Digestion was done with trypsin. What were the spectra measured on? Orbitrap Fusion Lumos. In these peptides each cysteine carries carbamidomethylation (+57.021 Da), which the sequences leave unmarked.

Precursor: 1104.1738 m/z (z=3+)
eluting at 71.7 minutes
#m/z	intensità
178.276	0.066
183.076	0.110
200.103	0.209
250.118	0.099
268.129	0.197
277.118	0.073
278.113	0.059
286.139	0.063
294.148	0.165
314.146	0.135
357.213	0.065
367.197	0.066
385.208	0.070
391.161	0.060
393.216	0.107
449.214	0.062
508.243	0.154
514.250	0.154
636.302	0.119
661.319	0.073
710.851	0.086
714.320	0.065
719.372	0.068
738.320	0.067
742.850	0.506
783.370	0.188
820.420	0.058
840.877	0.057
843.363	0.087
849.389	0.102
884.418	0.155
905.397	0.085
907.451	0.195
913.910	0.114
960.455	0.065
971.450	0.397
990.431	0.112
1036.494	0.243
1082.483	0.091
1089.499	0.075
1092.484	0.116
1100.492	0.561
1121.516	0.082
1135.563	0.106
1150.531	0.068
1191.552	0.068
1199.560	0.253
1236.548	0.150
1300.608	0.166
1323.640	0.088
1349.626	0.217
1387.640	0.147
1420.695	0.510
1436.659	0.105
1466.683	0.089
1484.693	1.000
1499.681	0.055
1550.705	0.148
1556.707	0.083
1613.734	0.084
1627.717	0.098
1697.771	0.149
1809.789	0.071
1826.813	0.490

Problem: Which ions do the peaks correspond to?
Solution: 294.148 = y2+ +M(+15.99)K, 393.216 = y3+ +V, 508.243 = y4+ +D, 636.302 = y5+ +Q, 783.370 = y6+ +F, 884.418 = y7+ +T, 971.450 = y8+ +S, 1100.492 = y9+ +E, 1199.560 = y10+ +V, 1300.608 = y11+ +T, 1387.640 = y12+ +S, 1484.693 = y13+ +P, 742.850 = y13++, 1613.734 = y14+ +E, 200.103 = b2+ +AQ, 314.146 = b3+ +N, 738.320 = b6+ +YNF, 1121.516 = b9+ +VFH, 1236.548 = b10+ +D, 1349.626 = b11+ +I, 1436.659 = b12+ +S, 1550.705 = b13+ +N, 1697.771 = b14+ +F, 849.389 = b14++, 1826.813 = b15+ +E, 913.910 = b15++, 277.118 = y2-NH3+, 719.372 = y6-CH4SO+, 820.420 = y7-CH4SO+, 907.451 = y8-CH4SO+, 1036.494 = y9-CH4SO+, 1082.483 = y9-H2O+, 1135.563 = y10-CH4SO+, 1323.640 = y12-CH4SO+, 1420.695 = y13-CH4SO+, 1466.683 = y13-H2O+, 710.851 = y13-CH4SO++, 183.076 = b2-NH3+, 840.877 = b14-NH3++, 1809.789 = b15-NH3+, 905.397 = b15-NH3++, 250.118 = int NY-CO, 268.129 = int PST-H2O, 278.113 = int NY, 286.139 = int PST, 385.208 = int PSTV, 391.161 = int NFE, 514.250 = int PSTVE

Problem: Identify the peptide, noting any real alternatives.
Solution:
- AQNYNFVFHDISNFEPSTVESTFQDVM(+15.99)K - 99%

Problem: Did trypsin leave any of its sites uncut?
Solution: No site was missed.